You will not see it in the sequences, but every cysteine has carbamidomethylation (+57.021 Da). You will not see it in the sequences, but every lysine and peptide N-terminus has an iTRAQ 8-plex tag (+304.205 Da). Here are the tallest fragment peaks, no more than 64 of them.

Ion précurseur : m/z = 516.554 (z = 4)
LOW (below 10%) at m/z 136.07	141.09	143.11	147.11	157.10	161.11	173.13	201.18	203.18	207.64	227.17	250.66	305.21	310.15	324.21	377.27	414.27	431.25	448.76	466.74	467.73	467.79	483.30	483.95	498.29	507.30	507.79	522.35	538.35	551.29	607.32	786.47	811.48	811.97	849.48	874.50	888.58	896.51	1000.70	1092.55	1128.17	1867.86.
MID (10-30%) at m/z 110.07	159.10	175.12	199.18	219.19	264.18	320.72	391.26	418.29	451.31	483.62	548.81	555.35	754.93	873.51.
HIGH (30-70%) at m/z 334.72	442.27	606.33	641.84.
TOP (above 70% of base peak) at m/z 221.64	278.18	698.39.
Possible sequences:
  HLILADTVSSDRK [almost certain]
Elemental formula: C76[13C]14H155N25[15N]2O27
Monoisotopic mass: 2062.1996 Da
Share of listed intensity explained: 68%
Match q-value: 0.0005
Protein: CBS domain-containing protein (PHATRDRAFT_37368, B7G2W3)
Residues: 210-222
Protein's organism: Phaeodactylum tricornutum
Explained peaks: 110.07: imm H | 199.18: int. LI-CO | 221.64: b1++ | 227.17: int. LI | 278.18: b2++ | 305.21: intact tag | 334.72: b3++ | 391.26: b4++ | 414.27: a1 | 442.27: b1 | 448.76: y5++ | 451.31: y1 | 498.29: y6++ | 548.81: y7++ | 555.35: b2 | 606.33: y8++ | 641.84: y9++ | 698.39: y10++ | 754.93: y11++ | 811.48: y12++ | 896.51: y5

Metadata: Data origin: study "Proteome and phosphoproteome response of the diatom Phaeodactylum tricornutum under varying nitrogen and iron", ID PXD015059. The sample derives from Phaeodactylum tricornutum. Sample details: material: cells. Enzymatic digestion was performed using trypsin. The instrument in this experiment was LTQ Orbitrap Velos.